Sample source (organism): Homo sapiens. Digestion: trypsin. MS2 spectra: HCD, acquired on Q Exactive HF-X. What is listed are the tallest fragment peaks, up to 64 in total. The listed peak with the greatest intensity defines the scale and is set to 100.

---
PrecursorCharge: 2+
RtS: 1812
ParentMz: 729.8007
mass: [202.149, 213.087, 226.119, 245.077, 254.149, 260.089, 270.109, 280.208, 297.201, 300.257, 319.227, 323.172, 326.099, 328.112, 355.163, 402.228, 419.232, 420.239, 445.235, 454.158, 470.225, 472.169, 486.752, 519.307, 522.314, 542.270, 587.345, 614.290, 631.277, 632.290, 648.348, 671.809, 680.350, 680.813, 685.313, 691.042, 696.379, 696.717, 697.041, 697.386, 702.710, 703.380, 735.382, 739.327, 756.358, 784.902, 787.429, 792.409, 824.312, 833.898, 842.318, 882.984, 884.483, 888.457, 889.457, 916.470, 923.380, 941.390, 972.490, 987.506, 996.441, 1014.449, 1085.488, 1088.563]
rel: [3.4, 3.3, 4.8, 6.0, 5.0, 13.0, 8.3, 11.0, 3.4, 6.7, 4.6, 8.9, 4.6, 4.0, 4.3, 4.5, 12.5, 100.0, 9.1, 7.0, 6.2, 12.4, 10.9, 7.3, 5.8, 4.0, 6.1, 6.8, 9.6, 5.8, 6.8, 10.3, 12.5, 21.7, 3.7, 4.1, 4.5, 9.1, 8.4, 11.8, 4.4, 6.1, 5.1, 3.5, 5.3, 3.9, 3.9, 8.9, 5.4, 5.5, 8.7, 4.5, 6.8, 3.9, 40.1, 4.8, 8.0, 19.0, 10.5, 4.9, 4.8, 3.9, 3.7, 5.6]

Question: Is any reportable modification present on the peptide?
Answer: Reportable modification: yes; phosphorylation on T5 and a SILAC label on K14.

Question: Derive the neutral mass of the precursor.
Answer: With 1.00728 as the proton mass, (m/z − 1.00728) × 2 = 1457.587 Da.

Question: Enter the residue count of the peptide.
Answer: 14 residues in total.

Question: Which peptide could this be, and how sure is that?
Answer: SGDET(ph)PGSEVPGDK(+4)
Conf.: 0.99

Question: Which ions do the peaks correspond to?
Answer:
245.077 → int. DE
254.149 → int. VPG
260.089 → b3+
270.109 → int. PGD
402.228 → y4-H2O+
420.239 → y4+
445.235 → y9++
470.225 → int. PGSEV
472.169 → b5-H3PO4+
486.752 → y10-H3PO4++
519.307 → y5+
648.348 → y6+
680.813 → precursor-H3PO4++
735.382 → y7+
792.409 → y8+
842.318 → b9-H3PO4+
889.457 → y9+
941.390 → b10-H3PO4+
972.490 → y10-H3PO4+

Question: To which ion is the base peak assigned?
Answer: That's y4+ at m/z 420.239, in other words the last 4 residues (PGDK), charge 1+.

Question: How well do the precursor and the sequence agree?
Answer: Theoretical m/z = 729.8003, thus error = +0.5 ppm.

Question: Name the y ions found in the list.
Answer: y4, y5, y6, y7, y8 and y9.